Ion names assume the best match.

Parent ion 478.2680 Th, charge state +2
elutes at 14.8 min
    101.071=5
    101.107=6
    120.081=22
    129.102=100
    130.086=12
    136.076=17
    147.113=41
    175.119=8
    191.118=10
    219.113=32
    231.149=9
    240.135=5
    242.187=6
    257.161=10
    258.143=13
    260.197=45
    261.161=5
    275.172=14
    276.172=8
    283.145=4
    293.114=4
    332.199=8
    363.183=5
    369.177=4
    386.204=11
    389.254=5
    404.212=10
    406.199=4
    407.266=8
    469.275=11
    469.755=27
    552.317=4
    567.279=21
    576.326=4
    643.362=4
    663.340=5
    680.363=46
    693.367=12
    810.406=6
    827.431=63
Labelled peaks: y1 (147.113), y2 (275.172), y3 (404.212), y4 (567.279), y5 (680.363), y6 (827.431), b2 (276.172), b3 (389.254), b4 (552.317), y1-H2O (129.102), y1-NH3 (130.086), y2-H2O (257.161), y2-NH3 (258.143), y3-H2O (386.204), y6-NH3 (810.406), a1 (101.107), parent-NH3 2+ (469.755), internal FL (261.161), internal YE (293.114), internal LYE (406.199), immonium Q (101.071), immonium F (120.081), immonium Y (136.076)
Best hit: KFLYEQK - confident, 99%
Modifications: none; Molecular formula: C46H70N10O12; Theoretical neutral mass: 954.5175 Da; Precursor error: +4.2 ppm; Bonds covered: 6 of 6; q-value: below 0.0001; Residues the ladder does not order: none

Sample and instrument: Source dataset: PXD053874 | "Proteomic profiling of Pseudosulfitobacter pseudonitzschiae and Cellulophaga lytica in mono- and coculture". The study covers Cellulophaga lytica and Pseudosulfitobacter pseudonitzschiae. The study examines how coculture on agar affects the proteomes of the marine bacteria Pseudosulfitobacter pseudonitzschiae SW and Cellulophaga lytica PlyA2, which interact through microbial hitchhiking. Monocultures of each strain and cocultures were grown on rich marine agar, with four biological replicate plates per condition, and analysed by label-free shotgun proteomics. Recorded for this sample: material: cells from agar colonies; medium: RMAR agar (1.2% agar). The peptides result from digestion with trypsin. Fragmentation: HCD; instrument: Orbitrap Exploris 480.